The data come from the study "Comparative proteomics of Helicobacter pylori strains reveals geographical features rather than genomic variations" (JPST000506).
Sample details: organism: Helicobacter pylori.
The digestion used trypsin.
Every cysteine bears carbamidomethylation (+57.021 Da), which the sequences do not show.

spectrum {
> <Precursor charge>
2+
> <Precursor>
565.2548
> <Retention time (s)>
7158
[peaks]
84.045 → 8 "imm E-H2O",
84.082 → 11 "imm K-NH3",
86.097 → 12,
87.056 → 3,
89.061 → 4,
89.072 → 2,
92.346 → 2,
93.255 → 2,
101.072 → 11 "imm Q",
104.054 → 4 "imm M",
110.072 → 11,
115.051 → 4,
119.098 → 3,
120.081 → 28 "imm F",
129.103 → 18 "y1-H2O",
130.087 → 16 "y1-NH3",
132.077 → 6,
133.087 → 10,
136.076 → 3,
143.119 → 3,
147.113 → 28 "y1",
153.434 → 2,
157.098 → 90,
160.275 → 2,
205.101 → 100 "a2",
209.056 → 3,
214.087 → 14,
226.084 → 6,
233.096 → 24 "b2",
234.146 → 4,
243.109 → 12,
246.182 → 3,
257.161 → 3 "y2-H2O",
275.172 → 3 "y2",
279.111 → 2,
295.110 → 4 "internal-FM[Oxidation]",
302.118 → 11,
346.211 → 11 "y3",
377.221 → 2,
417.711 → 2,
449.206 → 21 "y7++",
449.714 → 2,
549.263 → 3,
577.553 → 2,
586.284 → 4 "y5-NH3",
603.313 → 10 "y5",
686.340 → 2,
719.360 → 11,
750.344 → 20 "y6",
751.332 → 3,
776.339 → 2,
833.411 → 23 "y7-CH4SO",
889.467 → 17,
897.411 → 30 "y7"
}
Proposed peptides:
1. TMFM[Oxidation]QEAQK | 99%
PTMs: oxidation on M4; Calculated mass: 1128.4944 Da; Matched intensity: 59%; Cleavages seen: 6 of 8; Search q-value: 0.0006; Neutral mass: 1128.495 Da; Order not fixed by the main ion series: T1-M2, Q5-E6